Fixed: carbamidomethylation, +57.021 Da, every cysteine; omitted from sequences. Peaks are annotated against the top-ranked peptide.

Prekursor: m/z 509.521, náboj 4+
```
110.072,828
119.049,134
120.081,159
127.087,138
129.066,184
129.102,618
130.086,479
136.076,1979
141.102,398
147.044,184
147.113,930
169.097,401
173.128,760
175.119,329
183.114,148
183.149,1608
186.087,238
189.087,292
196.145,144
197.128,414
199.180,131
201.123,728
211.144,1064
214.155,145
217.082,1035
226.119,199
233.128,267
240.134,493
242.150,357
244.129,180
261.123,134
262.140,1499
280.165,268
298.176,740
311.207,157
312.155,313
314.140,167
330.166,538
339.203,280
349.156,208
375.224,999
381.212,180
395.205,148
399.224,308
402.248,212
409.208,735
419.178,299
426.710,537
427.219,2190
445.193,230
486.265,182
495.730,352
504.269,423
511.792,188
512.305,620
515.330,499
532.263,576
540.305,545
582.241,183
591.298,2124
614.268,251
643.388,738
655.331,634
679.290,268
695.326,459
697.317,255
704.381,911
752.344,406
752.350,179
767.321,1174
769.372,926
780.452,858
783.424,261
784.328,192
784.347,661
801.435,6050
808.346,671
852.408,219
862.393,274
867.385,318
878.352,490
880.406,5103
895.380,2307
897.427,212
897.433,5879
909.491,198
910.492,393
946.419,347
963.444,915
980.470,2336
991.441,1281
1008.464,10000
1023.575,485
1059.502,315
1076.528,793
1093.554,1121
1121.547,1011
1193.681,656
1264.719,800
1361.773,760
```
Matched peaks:
y1: 147.113
y2: 262.140
y3: 375.224
y4: 504.269
y5: 591.298
y6: 704.381
y7: 801.435
b2: 201.123
b4: 395.205
b5: 532.263
b6: 695.326
b7: 752.350
b8: 880.406
b9: 1008.464
b10: 1121.547
y1-H2O: 129.102
y1-NH3: 130.086
y2-H2O: 244.129
y7-H2O: 783.424
b2-H2O: 183.114
b3-H2O: 240.134
b8-H2O: 862.393
b9-NH3: 991.441
b9-H2O++: 495.730
a2: 173.128
a8: 852.408
a9: 980.470
a10: 1093.554
internal-IP-CO: 183.149
internal-GQ: 186.087
internal-SE-CO: 189.087
internal-IP: 211.144
internal-QI-CO: 214.155
internal-SE: 217.082
internal-QI: 242.150
internal-PLS-H2O: 280.165
internal-PLS: 298.176
internal-LSE-H2O: 312.155
internal-LSE: 330.166
internal-SGHH: 419.178
internal-PLSE: 427.219
internal-SEID: 445.193
internal-PLSEI: 540.305
internal-PLSEID: 655.331
immonium H: 110.072
immonium Y: 136.076
Candidate sequences:
  ISGHHYGQQIIPLSEIDK (confidence 99%)
Mods: none
Bond coverage: 15 of 17
Stretches of unproven order: I1-S2, G3-H4

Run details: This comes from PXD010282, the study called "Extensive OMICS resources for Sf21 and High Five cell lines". The study covers Spodoptera frugiperda and Trichoplusia ni. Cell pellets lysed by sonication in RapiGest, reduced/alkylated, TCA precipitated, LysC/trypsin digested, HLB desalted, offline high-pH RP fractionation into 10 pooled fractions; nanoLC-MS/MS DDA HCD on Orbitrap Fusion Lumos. Recorded for this sample: strain: Sf21; material: cells; extract: tryptic peptides, high pH reversed-phase prefractionated; method: MaxQuant Andromeda peak list, HCD FTMS. Proteins were proteolysed with trypsin. Fragment m/z values are singly charged equivalents where a charge could be assigned, and as recorded otherwise.